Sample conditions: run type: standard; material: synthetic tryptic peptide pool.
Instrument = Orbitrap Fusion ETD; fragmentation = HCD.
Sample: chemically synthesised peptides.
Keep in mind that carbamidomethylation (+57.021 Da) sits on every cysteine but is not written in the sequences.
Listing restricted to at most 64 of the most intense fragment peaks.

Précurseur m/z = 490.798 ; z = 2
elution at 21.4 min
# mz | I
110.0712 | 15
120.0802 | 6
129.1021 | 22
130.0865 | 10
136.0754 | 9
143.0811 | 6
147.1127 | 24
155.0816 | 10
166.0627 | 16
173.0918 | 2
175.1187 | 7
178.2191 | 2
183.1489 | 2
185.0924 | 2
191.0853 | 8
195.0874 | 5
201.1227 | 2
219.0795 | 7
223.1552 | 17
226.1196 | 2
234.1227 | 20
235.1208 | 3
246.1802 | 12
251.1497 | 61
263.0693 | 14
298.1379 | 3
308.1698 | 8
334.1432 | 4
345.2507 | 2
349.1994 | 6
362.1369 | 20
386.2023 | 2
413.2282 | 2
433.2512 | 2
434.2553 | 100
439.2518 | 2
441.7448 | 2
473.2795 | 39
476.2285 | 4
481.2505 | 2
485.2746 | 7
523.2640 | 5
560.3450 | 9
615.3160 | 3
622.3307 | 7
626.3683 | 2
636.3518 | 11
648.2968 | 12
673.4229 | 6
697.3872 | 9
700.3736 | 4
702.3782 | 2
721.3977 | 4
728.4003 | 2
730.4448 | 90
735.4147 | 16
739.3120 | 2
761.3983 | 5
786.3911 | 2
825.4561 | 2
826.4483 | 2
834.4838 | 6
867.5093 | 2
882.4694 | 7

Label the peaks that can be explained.
147.1127: y1 +K | 246.1802: y2 +V | 345.2507: y3 +V | 560.3450: y5 +SQ | 673.4229: y6 +I | 730.4448: y7 +G | 867.5093: y8 +H | 434.2553: y8^2 | 251.1497: b2 +LH | 308.1698: b3 +G | 636.3518: b6 +ISQ | 735.4147: b7 +V | 834.4838: b8 +V | 129.1021: y1-H2O | 130.0865: y1-NH3 | 223.1552: a2 | 195.0874: internal HG | 201.1227: internal IS | 386.2023: internal GISQ | 110.0712: immonium H

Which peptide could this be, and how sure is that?
LHGISQVVK
Match probability: 99%